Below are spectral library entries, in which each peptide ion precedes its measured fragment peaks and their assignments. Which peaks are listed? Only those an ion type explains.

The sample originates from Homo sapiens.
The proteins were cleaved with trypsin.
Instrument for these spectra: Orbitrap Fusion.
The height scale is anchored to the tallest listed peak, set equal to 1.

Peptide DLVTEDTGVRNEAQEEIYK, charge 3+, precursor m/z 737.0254
129.1029,0.10 <y1-H2O>
130.0871,0.04 <y1-NH3>
136.0764,0.08 <imm Y>
147.1135,0.11 <y1>
201.1245,1.00 <a2>
229.1195,0.67 <b2>
231.0984,0.03 <int TE>
310.1783,0.24 <y2>
328.1889,0.09 <b3>
346.1293,0.03 <int TED>
373.1727,0.03 <int DTGV>
411.2297,0.03 <b4-H2O>
423.2619,0.06 <y3>
429.2361,0.05 <b4>
552.3113,0.06 <y4>
681.3503,0.04 <y5>
718.3663,0.07 <y12^2>
768.8908,0.25 <y13^2>
826.4039,0.20 <y14^2>
881.9278,0.03 <y15-H2O^2>
882.4189,0.05 <y15-NH3^2>
885.4031,0.03 <b16-NH3^2>
890.9254,0.28 <y15^2>
932.4418,0.06 <y16-H2O^2>
941.4519,0.98 <y16^2>
990.9861,0.41 <y17^2>
991.4863,0.55 <y8-H2O>
Confidence: confident, 99%

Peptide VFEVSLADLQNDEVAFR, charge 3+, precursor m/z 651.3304
120.0808,0.63 <imm F>
157.1331,0.07 <int LA-CO>
173.1286,0.19 <int SL-CO>
175.1190,0.29 <y1>
185.1287,0.20 <int LA>
201.1237,0.46 <int SL>
219.1496,0.53 <a2>
242.1497,0.10 <int LQ>
247.1447,0.40 <b2>
277.1183,0.19 <int FE>
300.1570,0.14 <int LAD>
322.1903,0.20 <y2>
376.1900,0.52 <b3>
387.1889,0.18 <int SLAD>
393.2265,0.58 <y3>
475.2637,0.13 <b4>
481.2304,0.13 <y8-NH3^2>
492.2964,0.38 <y4>
544.2799,0.17 <b5-H2O>
621.3400,0.57 <y5>
736.3681,0.50 <y6>
746.3981,0.16 <b7>
833.3905,0.22 <y7-NH3>
850.4103,1.00 <y7>
861.4288,0.18 <b8>
961.4410,0.28 <y8-NH3>
978.4660,0.37 <y8>
1206.5743,0.13 <y10>
Confidence: confident, 99%

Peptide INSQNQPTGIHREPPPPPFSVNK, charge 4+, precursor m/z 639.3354
129.1022,0.60 <y1-H2O>
211.1081,0.15 <b2-NH3>
228.1349,0.37 <b2>
261.1555,0.14 <y2>
447.2605,0.13 <y4>
540.3060,0.13 <y10^2>
587.2947,0.12 <b11-NH3^2>
691.3815,0.75 <y6>
751.4021,0.20 <y13^2>
778.3926,0.13 <b14-NH3^2>
788.4317,0.84 <y7>
836.4567,0.19 <y15^2>
885.4843,0.30 <y8>
935.5084,0.72 <y17^2>
936.0112,1.00 <y17^2 M+1>
982.5358,0.16 <y9>
1056.5466,0.12 <y19^2>
1057.0543,0.20 <y19^2 M+1>
1079.5850,0.14 <y10>
Confidence: confident, 99%